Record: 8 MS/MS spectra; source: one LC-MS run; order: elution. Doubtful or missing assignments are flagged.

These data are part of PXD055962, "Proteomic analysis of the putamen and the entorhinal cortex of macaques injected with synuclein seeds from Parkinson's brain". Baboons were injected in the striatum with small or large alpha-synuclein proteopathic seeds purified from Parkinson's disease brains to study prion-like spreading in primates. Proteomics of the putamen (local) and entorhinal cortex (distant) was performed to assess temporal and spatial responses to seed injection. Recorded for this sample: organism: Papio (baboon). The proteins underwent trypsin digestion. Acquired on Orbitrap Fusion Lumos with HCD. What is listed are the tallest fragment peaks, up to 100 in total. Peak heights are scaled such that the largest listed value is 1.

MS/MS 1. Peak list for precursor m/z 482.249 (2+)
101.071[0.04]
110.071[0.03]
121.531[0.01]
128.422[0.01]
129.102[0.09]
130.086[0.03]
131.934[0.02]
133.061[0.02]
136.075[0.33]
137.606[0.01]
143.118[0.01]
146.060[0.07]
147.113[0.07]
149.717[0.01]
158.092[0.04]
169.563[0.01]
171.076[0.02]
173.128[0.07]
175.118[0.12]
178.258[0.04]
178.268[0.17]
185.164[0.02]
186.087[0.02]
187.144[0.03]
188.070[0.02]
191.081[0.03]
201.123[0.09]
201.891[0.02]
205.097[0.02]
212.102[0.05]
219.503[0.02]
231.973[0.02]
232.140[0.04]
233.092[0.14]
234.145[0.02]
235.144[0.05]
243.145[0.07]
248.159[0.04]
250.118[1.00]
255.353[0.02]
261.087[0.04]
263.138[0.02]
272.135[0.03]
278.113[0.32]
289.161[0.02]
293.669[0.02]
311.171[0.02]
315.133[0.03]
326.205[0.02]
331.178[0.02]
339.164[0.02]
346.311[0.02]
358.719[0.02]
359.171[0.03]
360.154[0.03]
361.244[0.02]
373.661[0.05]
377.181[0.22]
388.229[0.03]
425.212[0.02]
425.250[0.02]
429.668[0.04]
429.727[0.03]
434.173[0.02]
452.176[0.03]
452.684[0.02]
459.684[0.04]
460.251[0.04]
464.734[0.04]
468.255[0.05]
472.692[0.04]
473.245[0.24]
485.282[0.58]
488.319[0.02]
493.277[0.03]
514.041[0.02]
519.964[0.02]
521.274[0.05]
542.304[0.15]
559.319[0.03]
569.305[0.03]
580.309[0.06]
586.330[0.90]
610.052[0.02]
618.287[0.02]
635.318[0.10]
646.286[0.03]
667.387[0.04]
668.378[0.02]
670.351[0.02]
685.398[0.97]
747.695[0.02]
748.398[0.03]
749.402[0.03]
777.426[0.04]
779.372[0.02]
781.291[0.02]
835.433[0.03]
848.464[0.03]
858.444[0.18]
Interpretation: QSLNC[+57.0215]LTK
Assignment confidence: strong
Explained intensity: 10%; From protein: Glutathione S-transferase LANCL1 (LANCL1, A0A096MVE3); Residues whose order the peaks leave open: none
Peak identities: a1 = 101.071 | y1-H2O = 129.102 | y1-NH3 = 130.086 | y1 = 147.113 | y2 = 248.159 | b3-H2O = 311.171 | y3 = 361.244 | b4-H2O = 425.212 | precursor-H2O++ = 473.245 | y4 = 521.274 | y5-NH3 = 618.287 | y5 = 635.318 | y6 = 748.398 | y7 = 835.433
Apparently also in the isolation window: NYVTPVNR (2+, m/z 481.76): y1 = 175.118 | b2 = 278.113 | y2 = 289.161 | b3 = 377.181 | y3 = 388.229 | y4 = 485.282 | y5 = 586.330 | y6 = 685.398 | y7 = 848.464

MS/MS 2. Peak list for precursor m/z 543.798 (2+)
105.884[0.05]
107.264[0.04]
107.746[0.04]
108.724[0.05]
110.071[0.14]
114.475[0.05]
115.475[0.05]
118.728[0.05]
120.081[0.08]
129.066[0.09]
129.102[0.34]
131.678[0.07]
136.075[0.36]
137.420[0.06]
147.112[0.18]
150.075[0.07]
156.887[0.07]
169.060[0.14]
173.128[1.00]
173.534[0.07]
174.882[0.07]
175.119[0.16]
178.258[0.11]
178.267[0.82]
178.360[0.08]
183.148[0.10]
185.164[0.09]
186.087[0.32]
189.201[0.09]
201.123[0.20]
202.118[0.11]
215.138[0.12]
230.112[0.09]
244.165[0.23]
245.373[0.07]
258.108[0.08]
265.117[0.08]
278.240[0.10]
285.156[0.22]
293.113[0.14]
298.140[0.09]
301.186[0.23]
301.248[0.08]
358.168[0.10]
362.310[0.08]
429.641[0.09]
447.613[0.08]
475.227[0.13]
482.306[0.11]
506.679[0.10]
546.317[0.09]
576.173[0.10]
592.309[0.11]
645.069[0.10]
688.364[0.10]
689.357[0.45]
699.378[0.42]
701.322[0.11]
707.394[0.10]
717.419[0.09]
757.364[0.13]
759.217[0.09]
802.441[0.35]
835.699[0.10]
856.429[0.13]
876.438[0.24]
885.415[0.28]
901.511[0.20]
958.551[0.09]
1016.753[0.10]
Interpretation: QGVDIEAARK
Assignment confidence: moderate
Other contenders: QGVIDEAARK (very weak)
The order of two neighbouring residues is in doubt.
Peak identities (best match): y1-H2O = 129.102 | y1 = 147.112 | b2-NH3 = 169.060 | b2 = 186.087 | b3 = 285.156 | y7 = 802.441 | y8 = 901.511

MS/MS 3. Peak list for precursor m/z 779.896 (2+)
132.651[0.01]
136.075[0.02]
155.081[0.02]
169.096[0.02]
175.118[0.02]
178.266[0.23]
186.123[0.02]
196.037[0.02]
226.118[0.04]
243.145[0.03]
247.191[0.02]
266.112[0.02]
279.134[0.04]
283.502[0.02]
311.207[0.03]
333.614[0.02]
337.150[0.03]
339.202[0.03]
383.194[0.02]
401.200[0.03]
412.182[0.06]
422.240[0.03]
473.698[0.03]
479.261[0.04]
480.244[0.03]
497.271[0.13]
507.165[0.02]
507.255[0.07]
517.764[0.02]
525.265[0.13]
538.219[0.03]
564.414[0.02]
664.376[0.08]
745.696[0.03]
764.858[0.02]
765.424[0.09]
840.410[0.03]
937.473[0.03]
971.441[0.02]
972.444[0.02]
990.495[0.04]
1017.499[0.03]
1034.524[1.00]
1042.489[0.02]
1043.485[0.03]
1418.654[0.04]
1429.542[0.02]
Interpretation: GEGPAIPGDTPPPTPR
Assignment confidence: strong
Explained intensity: 64%; From protein: PTPRF interacting protein alpha 3 (PPFIA3, A0A0A0MW11); Residues whose order the peaks leave open: G1-A5, G8-D9, P11-P15
Peak identities: int. GP = 155.081 | int. PA = 169.096 | y1 = 175.118 | int. GPA = 226.118 | int. GPAI = 339.202 | int. IPGD = 383.194 | b5 = 412.182 | a6 = 497.271 | b6-H2O = 507.255 | y10++ = 517.764 | b6 = 525.265 | y6 = 664.376 | y7 = 765.424 | y9 = 937.473 | y10-NH3 = 1017.499 | y10 = 1034.524

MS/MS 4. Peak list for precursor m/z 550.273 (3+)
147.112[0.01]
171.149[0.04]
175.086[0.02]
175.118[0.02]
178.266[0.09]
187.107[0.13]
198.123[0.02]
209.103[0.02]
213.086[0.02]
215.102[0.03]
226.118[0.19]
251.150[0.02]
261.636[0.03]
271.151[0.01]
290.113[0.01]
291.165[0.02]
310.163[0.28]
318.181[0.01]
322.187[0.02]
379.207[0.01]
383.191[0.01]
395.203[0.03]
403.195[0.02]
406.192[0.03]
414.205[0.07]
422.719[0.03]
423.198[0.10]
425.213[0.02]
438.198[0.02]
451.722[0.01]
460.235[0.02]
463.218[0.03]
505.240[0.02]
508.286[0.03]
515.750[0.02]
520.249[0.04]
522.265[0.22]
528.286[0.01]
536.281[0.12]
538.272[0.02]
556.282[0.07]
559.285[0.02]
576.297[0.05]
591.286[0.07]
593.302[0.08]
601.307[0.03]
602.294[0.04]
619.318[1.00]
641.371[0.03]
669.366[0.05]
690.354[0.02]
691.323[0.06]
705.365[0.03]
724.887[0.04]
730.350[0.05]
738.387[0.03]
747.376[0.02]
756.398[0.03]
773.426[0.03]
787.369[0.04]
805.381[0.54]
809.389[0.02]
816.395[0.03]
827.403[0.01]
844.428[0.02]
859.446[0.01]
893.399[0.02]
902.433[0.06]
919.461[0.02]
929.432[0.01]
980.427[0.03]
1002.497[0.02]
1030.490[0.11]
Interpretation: DVAHLGPDPQPPYSR
Assignment confidence: very strong
Explained intensity: 79%; From protein: Dihydropyrimidinase-related protein 2 (DPYSL2, A0A096NCY3); Residues whose order the peaks leave open: D1-V2, A3-H4, Y13-S14
Peak identities: y1 = 175.118 | a2 = 187.107 | int. PQ-CO = 198.123 | int. AH = 209.103 | int. PD = 213.086 | b2 = 215.102 | int. PQ = 226.118 | int. HL = 251.150 | y4++ = 261.636 | y5++ = 310.163 | int. AHL = 322.187 | int. AHLG = 379.207 | int. LGPD = 383.191 | a4 = 395.203 | b8++ = 403.195 | y7-NH3++ = 414.205 | y7++ = 422.719 | b4 = 423.198 | y3 = 425.213 | int. PDPQ = 438.198 | b9++ = 451.722 | y4-NH3 = 505.240 | a5 = 508.286 | b10++ = 515.750 | y9-NH3++ = 520.249 | y4 = 522.265 | b5 = 536.281 | b6 = 593.302 | y5-H2O = 601.307 | y5-NH3 = 602.294 | y5 = 619.318 | b7 = 690.354 | y6-NH3 = 730.350 | y6 = 747.376 | b8-H2O = 787.369 | b8 = 805.381 | y7-NH3 = 827.403 | y7 = 844.428 | b9 = 902.433 | a10 = 1002.497 | b10 = 1030.490

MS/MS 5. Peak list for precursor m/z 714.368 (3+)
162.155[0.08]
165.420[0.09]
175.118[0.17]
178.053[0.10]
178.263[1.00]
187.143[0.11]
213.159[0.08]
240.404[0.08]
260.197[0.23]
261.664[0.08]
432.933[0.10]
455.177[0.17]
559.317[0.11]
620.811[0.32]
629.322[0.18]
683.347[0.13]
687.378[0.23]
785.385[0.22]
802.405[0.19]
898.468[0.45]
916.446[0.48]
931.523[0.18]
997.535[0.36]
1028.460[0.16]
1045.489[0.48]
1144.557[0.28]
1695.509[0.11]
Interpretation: MAKPEEVLVVENDQGEVVR
Assignment confidence: very strong
Explained intensity: 52%; From protein: Exportin-1 (XPO1, A0A096MSI6); Residues whose order the peaks leave open: M1-V7, G15-V18
Peak identities: y1 = 175.118 | int. VL = 213.159 | y5 = 559.317 | y6 = 687.378 | b7 = 785.385 | y7 = 802.405 | b8 = 898.468 | y8 = 916.446 | b9 = 997.535 | y9-NH3 = 1028.460 | y9 = 1045.489 | y10 = 1144.557

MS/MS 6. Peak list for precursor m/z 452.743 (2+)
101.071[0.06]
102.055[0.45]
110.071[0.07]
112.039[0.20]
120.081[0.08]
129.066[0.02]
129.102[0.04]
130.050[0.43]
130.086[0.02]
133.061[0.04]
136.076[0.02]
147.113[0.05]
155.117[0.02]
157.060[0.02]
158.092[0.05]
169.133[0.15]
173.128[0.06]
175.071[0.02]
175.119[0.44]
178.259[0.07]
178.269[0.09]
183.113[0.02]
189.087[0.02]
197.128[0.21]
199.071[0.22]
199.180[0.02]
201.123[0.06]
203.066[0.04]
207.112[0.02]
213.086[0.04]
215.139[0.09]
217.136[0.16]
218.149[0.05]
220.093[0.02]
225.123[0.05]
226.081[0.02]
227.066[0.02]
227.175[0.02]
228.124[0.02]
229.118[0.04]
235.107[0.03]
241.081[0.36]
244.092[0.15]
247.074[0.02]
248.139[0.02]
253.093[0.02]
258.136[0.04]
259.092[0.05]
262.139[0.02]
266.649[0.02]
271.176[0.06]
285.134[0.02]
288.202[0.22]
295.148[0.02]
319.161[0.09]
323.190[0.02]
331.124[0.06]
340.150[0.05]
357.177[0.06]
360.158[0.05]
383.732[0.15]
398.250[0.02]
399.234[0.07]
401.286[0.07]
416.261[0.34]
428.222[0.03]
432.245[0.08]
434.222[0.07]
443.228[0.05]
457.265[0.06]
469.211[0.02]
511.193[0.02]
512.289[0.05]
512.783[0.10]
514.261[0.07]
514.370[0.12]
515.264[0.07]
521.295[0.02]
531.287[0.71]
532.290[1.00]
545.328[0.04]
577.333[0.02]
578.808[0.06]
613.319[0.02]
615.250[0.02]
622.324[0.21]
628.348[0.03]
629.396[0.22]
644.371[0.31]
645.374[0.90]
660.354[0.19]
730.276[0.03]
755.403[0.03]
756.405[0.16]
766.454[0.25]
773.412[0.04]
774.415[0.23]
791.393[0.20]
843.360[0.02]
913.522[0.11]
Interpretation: IMDLLGDK
Assignment confidence: strong
Explained intensity: 8%; From protein: Amine oxidase (MAOA, A0A096P0Q6); Residues whose order the peaks leave open: none
Peak identities: y1-H2O = 129.102 | y1-NH3 = 130.086 | y1 = 147.113 | a2 = 217.136 | y2 = 262.139 | y3 = 319.161 | b3 = 360.158 | y4 = 432.245 | y5 = 545.328 | y6 = 660.354 | y7 = 791.393

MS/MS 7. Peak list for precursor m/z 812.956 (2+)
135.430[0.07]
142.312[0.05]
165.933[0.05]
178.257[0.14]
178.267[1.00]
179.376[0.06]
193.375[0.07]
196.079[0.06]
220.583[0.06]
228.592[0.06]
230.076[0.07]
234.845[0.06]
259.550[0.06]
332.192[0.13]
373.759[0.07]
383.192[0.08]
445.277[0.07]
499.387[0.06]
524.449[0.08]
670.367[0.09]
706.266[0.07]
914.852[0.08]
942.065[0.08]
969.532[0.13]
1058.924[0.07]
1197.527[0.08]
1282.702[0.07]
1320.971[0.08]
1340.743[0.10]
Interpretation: VSVGPLDQVWVIANK
Assignment confidence: strong
Explained intensity: 12%; From protein: Tectonin beta-propeller repeat-containing protein 1 (TECPR1, A0A8I5R0X0); Residues whose order the peaks leave open: V1-V3, P5-V11, A13-K15
Peak identities: y3 = 332.192 | y4 = 445.277 | y12++ = 670.367 | y11 = 1282.702

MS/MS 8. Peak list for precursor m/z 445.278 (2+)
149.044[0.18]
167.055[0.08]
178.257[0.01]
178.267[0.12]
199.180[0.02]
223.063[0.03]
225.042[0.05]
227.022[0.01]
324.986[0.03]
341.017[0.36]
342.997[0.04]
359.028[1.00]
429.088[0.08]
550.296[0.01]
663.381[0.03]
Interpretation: LLLDLFR
Assignment confidence: strong
Explained intensity: 3%; From protein: Spermatogenesis-defective protein 39 homolog (VIPAS39, A0A2I3LU34); Residues whose order the peaks leave open: D4-R7
Peak identities: a2 = 199.180 | y4 = 550.296 | y5 = 663.381